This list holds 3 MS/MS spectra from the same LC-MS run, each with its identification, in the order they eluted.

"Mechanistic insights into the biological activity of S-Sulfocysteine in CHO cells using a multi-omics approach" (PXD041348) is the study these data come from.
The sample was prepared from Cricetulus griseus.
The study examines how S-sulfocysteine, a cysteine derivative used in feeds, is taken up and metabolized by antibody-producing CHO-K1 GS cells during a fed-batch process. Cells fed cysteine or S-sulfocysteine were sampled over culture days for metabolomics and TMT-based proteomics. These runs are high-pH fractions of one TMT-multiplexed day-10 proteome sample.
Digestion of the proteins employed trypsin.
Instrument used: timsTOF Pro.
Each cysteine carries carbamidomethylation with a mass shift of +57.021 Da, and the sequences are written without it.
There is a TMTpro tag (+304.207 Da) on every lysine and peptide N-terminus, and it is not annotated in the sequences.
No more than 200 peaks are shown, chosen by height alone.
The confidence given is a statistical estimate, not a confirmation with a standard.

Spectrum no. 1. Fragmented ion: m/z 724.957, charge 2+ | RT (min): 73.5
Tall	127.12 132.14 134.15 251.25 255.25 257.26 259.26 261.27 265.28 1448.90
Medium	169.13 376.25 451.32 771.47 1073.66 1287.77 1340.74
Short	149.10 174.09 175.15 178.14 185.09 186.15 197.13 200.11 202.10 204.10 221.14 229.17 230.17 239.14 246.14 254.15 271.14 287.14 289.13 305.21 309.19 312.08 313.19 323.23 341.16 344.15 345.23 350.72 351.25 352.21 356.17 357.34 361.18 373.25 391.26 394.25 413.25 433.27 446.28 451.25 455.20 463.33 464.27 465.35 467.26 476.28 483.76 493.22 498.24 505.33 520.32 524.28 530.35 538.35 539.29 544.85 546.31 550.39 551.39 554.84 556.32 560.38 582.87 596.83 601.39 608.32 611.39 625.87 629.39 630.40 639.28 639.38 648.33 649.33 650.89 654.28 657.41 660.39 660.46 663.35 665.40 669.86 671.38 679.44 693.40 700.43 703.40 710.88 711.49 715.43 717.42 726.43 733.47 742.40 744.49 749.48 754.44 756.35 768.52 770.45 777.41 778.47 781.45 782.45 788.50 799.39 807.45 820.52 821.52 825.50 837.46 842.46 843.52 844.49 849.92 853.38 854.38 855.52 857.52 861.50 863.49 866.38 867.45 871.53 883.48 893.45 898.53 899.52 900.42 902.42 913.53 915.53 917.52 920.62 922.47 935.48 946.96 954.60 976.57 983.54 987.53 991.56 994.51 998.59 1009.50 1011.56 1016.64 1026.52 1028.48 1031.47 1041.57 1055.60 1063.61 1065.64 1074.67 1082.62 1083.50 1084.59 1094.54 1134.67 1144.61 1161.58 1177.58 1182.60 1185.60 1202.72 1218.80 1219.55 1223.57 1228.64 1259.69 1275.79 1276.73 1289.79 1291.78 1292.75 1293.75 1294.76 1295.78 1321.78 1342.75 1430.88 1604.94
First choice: AGPVAAQVK
How sure: fairly confident
Could also be: none
Peak annotations: y1 (451.32); y2 (550.39); y4 (749.48); y5 (820.52); y7 (1016.64); y8 (1073.66); b1 (376.25); b2 (433.27); b4 (629.39); b5 (700.43); b6 (771.47); b7 (899.52); b8 (998.59); b4-H2O (611.39); a7 (871.53); p (1448.90); whole tag (305.21); reporter (127.12); reporter (132.14); reporter (134.15); y2 isotope (551.39); b4 isotope (630.40); y5 isotope (821.52)

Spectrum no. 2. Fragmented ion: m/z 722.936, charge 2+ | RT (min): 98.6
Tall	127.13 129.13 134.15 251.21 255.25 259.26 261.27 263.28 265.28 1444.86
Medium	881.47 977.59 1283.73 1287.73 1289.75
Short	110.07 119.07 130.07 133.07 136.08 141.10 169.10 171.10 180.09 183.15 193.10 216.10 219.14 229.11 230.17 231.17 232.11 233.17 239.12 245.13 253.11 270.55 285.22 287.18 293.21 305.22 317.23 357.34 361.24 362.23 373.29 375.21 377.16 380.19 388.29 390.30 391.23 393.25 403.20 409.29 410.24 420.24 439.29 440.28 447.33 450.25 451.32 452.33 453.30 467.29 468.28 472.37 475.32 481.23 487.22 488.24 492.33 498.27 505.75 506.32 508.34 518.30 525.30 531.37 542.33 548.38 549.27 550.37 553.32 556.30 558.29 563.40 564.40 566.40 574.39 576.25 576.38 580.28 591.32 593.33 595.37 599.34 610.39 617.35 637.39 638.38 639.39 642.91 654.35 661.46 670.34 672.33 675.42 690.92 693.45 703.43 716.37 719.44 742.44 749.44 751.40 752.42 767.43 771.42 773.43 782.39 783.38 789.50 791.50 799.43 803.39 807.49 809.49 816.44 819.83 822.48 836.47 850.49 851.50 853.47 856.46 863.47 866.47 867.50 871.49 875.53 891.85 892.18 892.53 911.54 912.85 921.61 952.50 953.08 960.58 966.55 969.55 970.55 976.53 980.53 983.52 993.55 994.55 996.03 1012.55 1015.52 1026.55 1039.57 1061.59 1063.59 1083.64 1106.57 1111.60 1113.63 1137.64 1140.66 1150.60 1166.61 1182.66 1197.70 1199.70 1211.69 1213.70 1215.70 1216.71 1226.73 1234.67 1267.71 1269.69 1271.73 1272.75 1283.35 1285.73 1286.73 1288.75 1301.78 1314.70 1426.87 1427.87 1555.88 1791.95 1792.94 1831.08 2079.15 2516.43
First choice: YGLNELK
How sure: fairly confident
Could also be: none
Peak annotations: y1 (451.32); y2 (564.40); y3 (693.45); y4 (807.49); y6 (977.59); b1 (468.28); b2 (525.30); b3 (638.38); b4 (752.42); b5 (881.47); b6 (994.55); a3 (610.39); p (1444.86); Imm-Y (136.08); whole tag (305.22); reporter (127.13); reporter (129.13); reporter (134.15); y1 isotope (452.33); b3 isotope (639.39)

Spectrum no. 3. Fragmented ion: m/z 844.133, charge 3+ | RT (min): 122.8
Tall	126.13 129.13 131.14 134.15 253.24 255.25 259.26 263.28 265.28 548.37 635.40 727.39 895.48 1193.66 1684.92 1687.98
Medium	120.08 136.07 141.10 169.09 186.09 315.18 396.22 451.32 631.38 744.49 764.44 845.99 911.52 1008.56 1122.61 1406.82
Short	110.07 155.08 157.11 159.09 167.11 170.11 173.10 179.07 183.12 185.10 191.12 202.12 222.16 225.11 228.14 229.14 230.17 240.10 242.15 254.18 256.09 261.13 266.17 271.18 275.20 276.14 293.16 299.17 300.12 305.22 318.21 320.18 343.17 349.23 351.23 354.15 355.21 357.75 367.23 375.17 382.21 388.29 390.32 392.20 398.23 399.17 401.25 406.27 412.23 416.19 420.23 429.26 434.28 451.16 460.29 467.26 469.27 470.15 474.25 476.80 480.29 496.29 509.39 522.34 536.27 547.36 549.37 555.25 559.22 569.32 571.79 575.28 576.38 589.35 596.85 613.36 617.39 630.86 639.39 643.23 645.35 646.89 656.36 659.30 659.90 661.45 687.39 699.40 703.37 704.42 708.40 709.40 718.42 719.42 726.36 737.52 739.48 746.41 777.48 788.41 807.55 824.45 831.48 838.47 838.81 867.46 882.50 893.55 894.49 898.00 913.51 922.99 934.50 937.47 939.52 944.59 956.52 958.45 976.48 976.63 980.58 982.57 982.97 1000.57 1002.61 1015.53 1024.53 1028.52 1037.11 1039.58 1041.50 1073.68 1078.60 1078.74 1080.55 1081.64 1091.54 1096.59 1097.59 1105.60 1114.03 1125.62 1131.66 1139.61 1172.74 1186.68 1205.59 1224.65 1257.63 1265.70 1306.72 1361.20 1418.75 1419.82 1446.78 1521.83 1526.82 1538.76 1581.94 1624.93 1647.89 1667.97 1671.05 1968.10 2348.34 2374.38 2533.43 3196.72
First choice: TYSAPAINAIQGGAFESPK
How sure: confident
Could also be: none
Peak annotations: y1 (451.32); y2 (548.37); y3 (635.40); y3++ (318.21); y4 (764.44); y5 (911.52); y6 (982.57); y7 (1039.58); y8 (1096.59); y9 (1224.65); b1 (406.27); b2 (569.32); b3 (656.36); b4 (727.39); b5 (824.45); b6 (895.48); b7 (1008.56); b8 (1122.61); b9 (1193.66); b10 (1306.72); y2-NH3++ (266.17); y3-H2O (617.39); y5-NH3 (894.49); b4-H2O (709.40); b8-NH3 (1105.60); a7 (980.58); p++ (1265.70); internal AIN (299.17); internal PAIN (396.22); internal PAINA (467.26); Imm-F (120.08); Imm-Y (136.07); whole tag (305.22); reporter (126.13); reporter (129.13); reporter (131.14); reporter (134.15); y2 isotope (549.37); y8 isotope (1097.59)